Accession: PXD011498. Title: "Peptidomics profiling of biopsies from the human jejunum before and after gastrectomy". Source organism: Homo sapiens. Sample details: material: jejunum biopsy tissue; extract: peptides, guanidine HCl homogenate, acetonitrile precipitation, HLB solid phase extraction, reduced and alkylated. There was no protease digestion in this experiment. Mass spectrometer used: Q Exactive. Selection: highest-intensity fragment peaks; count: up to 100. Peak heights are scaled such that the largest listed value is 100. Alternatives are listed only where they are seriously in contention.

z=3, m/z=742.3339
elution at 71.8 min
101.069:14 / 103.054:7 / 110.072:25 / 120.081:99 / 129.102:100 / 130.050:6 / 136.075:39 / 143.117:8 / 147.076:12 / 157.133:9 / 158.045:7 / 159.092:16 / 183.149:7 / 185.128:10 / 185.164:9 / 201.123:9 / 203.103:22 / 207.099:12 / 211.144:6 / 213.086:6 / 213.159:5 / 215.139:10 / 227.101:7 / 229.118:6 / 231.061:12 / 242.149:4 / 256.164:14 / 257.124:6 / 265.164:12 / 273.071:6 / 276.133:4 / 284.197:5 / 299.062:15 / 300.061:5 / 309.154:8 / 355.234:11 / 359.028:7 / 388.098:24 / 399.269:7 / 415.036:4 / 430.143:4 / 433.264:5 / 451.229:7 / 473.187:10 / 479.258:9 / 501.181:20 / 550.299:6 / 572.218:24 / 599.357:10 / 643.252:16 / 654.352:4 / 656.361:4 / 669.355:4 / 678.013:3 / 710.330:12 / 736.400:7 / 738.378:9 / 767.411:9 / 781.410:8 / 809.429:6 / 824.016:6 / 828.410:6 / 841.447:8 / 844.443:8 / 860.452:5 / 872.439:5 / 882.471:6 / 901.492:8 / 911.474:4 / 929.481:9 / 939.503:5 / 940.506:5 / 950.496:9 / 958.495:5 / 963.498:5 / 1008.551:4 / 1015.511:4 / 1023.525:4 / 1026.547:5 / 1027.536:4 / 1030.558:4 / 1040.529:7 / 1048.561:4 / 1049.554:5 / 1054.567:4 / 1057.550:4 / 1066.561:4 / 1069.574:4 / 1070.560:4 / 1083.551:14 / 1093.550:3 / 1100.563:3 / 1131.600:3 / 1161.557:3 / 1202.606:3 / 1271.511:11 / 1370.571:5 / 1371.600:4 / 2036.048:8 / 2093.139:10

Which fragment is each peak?
- 147.08: y2 +AG
- 550.30: y6
- 710.33: y7 +C(+57.02)
- 1271.51: y13
- 1370.57: y14 +V
- 158.05: b1 +(+42.01)-D
- 273.07: b2 +D
- 388.10: b3 +D
- 501.18: b4 +I
- 572.22: b5 +A
- 643.25: b6 +A
- 276.13: y3-H2O
- 130.05: a1
- 473.19: a4
- 256.16: int(IAA)
- 284.20: int(ALV)
- 355.23: int(AALV)
- 120.08: imm. F

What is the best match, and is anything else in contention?
(+42.01)-DDDIAALVVDNGSGMC(+57.02)KAGFAG
Confidence: high

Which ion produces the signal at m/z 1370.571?
Peak m/z 1370.571 -> y14: the last 14 residues (VDNGSGMCKAGFAG), charge 1+.